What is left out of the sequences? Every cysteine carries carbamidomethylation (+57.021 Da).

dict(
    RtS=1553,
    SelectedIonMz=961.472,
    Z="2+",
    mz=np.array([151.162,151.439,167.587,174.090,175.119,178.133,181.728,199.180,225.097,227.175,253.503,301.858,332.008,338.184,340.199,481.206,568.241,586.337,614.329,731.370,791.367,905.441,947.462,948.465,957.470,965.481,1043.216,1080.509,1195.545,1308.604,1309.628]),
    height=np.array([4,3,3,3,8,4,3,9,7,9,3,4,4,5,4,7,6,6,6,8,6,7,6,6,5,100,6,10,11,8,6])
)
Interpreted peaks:
y1 +R	175.12
y6	731.37
y8 +PH	965.48
y9 +D	1080.51
y10 +D	1195.55
y11 +L	1308.60
b2 +IL	227.18
b5 +YSH	614.33
b8 +LDD	957.47
y8-H2O	947.46
y8-NH3	948.47
a2	199.18
a5	586.34
internal-SH	225.10
internal-SHL	338.18
internal-HLDD	481.21
Putative peptide: ILYSHLDDPHGQEIER - 0.90
Formula: C84H128N24O28
Share of listed intensity explained: 76%
Backbone bonds with an ion: 7 of 15
Source protein: Aconitate hydratase, mitochondrial (MMYC01_203991, A0A175W3J0)
Protein positions: 75-90
Residues whose order the peaks leave open: Y3-H5, P9-H10, G11-E15

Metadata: Sample species: Madurella mycetomatis. Sample details: strain: MM55; material: mycelia; treatment: iron limitation; time: 7 days; medium: iron-deplete yeast nitrogen base with glucose and glutamine, pH 6.5; extract: SDS lysate, FASP tryptic digest. Digested with trypsin. Measured on Q Exactive (HCD).